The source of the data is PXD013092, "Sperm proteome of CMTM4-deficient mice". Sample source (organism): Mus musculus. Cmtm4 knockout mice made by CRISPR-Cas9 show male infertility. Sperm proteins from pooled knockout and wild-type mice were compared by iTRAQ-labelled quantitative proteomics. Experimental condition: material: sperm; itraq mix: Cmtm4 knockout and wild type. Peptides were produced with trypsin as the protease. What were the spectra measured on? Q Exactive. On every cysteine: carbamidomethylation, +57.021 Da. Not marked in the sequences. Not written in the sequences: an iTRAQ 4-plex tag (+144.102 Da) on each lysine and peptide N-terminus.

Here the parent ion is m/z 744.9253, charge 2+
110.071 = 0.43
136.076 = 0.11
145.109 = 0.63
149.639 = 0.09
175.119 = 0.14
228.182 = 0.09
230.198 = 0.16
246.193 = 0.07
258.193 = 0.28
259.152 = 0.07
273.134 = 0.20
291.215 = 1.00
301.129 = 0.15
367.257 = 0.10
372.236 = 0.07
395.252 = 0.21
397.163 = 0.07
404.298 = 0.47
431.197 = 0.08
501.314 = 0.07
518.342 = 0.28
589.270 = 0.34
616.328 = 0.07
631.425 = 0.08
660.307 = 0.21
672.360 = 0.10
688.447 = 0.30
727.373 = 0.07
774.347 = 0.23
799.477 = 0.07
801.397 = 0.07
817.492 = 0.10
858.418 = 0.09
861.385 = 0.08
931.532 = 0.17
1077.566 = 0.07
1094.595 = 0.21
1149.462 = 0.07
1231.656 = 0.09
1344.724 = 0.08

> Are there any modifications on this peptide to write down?
No, there is none to report.

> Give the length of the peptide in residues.
Number of residues: 10.

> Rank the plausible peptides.
1. LHYNEGLNIK [99%]

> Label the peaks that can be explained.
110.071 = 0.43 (Imm-H)
136.076 = 0.11 (Imm-Y)
145.109 = 0.63 (tag ion)
149.639 = 0.09 (none)
175.119 = 0.14 (none)
228.182 = 0.09 (none)
230.198 = 0.16 (a1)
246.193 = 0.07 (none)
258.193 = 0.28 (b1)
259.152 = 0.07 (none)
273.134 = 0.20 (int. HY-CO)
291.215 = 1.00 (y1)
301.129 = 0.15 (int. HY)
367.257 = 0.10 (a2)
372.236 = 0.07 (none)
395.252 = 0.21 (b2)
397.163 = 0.07 (none)
404.298 = 0.47 (y2)
431.197 = 0.08 (none)
501.314 = 0.07 (y3-NH3)
518.342 = 0.28 (y3)
589.270 = 0.34 (none)
616.328 = 0.07 (y9 2+)
631.425 = 0.08 (y4)
660.307 = 0.21 (none)
672.360 = 0.10 (b4)
688.447 = 0.30 (y5)
727.373 = 0.07 (none)
774.347 = 0.23 (none)
799.477 = 0.07 (y6-H2O)
801.397 = 0.07 (b5)
817.492 = 0.10 (y6)
858.418 = 0.09 (b6)
861.385 = 0.08 (none)
931.532 = 0.17 (y7)
1077.566 = 0.07 (y8-NH3)
1094.595 = 0.21 (y8)
1149.462 = 0.07 (none)
1231.656 = 0.09 (y9)
1344.724 = 0.08 (none)

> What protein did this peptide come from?
Protein phosphatase inhibitor 2 (Ppp1r2, Q9DCL8), residues 147 to 156 (not unique: other genes encoding it, 3).

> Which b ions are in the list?
b1, b2, b4, b5 and b6.